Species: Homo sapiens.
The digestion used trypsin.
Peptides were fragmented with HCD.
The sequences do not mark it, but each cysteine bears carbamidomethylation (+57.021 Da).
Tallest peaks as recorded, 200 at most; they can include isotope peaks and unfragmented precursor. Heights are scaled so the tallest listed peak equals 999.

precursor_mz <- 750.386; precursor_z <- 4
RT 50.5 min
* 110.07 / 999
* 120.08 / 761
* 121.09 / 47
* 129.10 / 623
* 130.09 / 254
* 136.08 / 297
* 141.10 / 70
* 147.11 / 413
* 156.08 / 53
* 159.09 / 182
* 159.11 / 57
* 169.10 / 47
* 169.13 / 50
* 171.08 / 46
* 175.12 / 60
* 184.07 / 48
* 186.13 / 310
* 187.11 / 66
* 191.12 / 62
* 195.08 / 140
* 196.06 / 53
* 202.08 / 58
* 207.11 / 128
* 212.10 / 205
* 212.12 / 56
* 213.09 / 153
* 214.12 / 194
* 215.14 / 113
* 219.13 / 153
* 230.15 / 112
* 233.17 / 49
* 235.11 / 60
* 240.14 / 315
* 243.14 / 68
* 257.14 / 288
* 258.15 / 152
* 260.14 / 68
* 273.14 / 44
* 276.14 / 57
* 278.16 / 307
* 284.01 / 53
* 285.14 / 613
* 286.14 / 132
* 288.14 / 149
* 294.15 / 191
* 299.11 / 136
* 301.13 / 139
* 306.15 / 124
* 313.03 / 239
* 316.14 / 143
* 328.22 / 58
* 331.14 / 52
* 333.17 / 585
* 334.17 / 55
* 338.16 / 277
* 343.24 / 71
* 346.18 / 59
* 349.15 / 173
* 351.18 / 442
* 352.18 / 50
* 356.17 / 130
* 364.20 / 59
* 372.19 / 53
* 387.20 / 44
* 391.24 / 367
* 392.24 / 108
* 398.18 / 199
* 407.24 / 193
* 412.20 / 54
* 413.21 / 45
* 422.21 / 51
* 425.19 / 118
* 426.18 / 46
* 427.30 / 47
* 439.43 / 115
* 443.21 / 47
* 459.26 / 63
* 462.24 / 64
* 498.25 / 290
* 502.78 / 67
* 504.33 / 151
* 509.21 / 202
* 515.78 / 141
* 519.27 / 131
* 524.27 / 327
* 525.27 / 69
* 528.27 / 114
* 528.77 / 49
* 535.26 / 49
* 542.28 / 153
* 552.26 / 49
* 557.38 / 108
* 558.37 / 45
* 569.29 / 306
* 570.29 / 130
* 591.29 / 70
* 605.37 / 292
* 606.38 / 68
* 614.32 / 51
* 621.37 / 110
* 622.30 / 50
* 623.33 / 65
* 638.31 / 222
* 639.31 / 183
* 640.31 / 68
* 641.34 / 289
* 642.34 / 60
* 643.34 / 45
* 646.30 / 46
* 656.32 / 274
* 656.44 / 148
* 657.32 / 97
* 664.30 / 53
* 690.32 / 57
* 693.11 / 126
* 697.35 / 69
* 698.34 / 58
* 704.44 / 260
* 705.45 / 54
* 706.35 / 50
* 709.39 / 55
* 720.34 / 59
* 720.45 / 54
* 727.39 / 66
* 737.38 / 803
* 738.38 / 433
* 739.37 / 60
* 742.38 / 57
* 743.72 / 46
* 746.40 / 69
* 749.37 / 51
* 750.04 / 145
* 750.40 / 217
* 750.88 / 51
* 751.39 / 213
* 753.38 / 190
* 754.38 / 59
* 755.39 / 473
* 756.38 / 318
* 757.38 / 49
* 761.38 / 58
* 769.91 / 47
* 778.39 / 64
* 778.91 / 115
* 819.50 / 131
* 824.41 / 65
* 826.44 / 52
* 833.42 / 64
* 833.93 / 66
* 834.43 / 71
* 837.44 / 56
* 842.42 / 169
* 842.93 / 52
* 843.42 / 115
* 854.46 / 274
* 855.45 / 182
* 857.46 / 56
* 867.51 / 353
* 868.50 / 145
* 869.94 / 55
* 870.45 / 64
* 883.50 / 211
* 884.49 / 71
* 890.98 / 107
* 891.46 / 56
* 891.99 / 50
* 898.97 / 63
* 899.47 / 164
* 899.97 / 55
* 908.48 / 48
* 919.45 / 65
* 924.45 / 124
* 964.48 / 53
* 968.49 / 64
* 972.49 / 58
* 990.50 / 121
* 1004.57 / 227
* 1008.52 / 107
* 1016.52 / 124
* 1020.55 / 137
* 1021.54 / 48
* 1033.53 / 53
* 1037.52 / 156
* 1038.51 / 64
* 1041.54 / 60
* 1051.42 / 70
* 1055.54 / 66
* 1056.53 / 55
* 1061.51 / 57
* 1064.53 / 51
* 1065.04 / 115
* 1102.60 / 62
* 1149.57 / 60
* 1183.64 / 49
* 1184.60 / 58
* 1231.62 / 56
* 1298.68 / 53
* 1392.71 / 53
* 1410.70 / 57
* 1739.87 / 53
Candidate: NVHFASVVNSFIEKENYH[Oxidation]YVTILMK (moderate, 70%); NVHFASVVNSFIEKENYHYVTILM[Oxidation]K (very low, 30%)
Organism: Homo sapiens
Neutral mass: 2997.515 Da
Peak annotations, taking the likeliest candidate: 110.07 -> imm. H, 120.08 -> imm. F, 121.09 -> imm. F+i, 129.10 -> y1-18, 130.09 -> y1-17, 136.08 -> imm. Y, 147.11 -> y1, 159.11 -> SV-28 internal, 169.10 -> SV-18 internal, 184.07 -> NS-18 internal, 186.13 -> a2, 187.11 -> SV internal, 202.08 -> NS internal, 207.11 -> SF-28 internal, 214.12 -> b2, 215.14 -> TI internal, 230.15 -> EK-28 internal, 235.11 -> SF internal, 240.14 -> EK-18 internal, 243.14 -> IE internal, 257.14 -> HF-28 internal, 258.15 -> EK internal, 260.14 -> y2-18, 276.14 -> b5-18^2, 278.16 -> y2, 285.14 -> HF internal, 286.14 -> HF internal+i, 288.14 -> FAS-18 internal, 306.15 -> FAS internal, 328.22 -> TIL internal, 331.14 -> NSF-18 internal, 333.17 -> b3-18, 334.17 -> b3-18+i, 349.15 -> NSF internal, 351.18 -> b3, 352.18 -> b3+i, 356.17 -> HFA internal, 391.24 -> y3, 392.24 -> y3+i, 427.30 -> VTIL internal, 443.21 -> HFAS internal, 459.26 -> TILM internal, 498.25 -> b4, 504.33 -> y4, 519.27 -> b10-18^2, 528.27 -> b10^2, 528.77 -> b10^2+i, 535.26 -> KENY internal, 552.26 -> b5-17, 569.29 -> b5, 570.29 -> b5+i, 605.37 -> y5, 606.38 -> y5+i, 638.31 -> b6-18, 639.31 -> b6-18+i, 640.31 -> b6-18+2i, 656.32 -> b6, 704.44 -> y6, 727.39 -> a7, 737.38 -> b7-18, 738.38 -> b7-18+i, 755.39 -> b7, 833.42 -> y13-18^2, 833.93 -> y13-18^2+i, 834.43 -> y13-18^2+2i, 837.44 -> b8-17, 842.42 -> y13^2, 842.93 -> b15-17^2, 854.46 -> b8, 867.51 -> y7, 868.50 -> y7+i, 898.97 -> y14^2, 968.49 -> b9, 1020.55 -> y8, 1037.52 -> b10-18, 1038.51 -> b10-17, 1055.54 -> b10, 1064.53 -> y17-17^2, 1065.04 -> y17-17^2+i, 1183.64 -> y9, 1184.60 -> b11-18, 1298.68 -> b12-17